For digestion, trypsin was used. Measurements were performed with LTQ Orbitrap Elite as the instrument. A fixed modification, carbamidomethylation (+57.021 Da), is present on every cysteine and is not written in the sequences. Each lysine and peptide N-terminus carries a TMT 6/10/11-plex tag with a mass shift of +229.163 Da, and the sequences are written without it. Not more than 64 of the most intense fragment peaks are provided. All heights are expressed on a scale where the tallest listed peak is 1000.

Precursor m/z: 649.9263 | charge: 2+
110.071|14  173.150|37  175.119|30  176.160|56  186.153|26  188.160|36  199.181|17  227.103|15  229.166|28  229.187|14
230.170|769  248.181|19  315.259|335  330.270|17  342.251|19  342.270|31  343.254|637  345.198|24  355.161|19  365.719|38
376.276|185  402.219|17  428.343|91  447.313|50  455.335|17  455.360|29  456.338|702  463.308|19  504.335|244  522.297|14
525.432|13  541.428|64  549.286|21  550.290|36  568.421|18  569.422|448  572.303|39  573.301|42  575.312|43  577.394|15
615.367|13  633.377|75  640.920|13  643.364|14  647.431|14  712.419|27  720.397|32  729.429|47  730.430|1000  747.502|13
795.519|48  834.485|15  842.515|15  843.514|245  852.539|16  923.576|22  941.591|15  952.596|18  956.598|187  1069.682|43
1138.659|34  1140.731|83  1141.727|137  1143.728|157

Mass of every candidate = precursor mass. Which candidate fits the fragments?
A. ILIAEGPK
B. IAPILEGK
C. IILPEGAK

Candidate C: IILPEGAK. Count the b and y ions that match: 9 for A, 4 for B and 14 for C.

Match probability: 99%
Peaks accounted for:
- 730.430: y5
- 230.170: intact tag
- 456.338: b2
- 343.254: b1
- 569.422: b3
- 315.259: a1
- 843.514: y6
- 504.335: y3
- 956.598: y7
- 376.276: y1
- 428.343: a2
- 633.377: y4
- 541.428: a3
- 447.313: y2
- 795.519: b5
- 365.719: y5++
- 712.419: y5-H2O
- 923.576: b7
- 355.161: internal PEGA
- 852.539: b6
- 227.103: internal PE
- 615.367: y4-H2O
- 640.920: precursor-H2O++